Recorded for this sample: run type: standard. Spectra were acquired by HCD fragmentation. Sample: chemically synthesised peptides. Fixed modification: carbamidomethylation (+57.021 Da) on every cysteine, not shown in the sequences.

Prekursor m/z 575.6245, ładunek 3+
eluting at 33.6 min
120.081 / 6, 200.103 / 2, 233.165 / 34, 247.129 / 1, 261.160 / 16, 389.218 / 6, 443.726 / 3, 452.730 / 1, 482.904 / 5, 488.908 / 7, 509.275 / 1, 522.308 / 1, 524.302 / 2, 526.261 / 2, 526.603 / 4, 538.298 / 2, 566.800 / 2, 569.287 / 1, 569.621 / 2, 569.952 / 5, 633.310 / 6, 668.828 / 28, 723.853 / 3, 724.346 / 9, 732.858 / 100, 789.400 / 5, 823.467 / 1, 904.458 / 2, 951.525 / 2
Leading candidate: FIQADVRDEEALYR - fairly high
Modified residues: none
Precursor mass error: -0.7 ppm
Explained intensity: 91%
Bonds covered: 6 of 13
Measured neutral mass: 1723.852 Da
Order not fixed by the main ion series: D5-V6, R7-E10, A11-R14
Fragment matches: 732.858 y_12^2+, 233.165 a_2, 668.828 y_11^2+, 261.160 b_2, 724.346 y_12-NH3^2+, 488.908 y_12^3+, 633.310 y_10^2+, 120.081 immonium F, 389.218 b_3, 789.400 y_13^2+, 569.952 prec-NH3^3+, 526.603 y_13^3+, 723.853 y_12-H2O^2+, 200.103 internal QA, 569.621 prec-H2O^3+, 526.261 y_8^2+, 522.308 y_4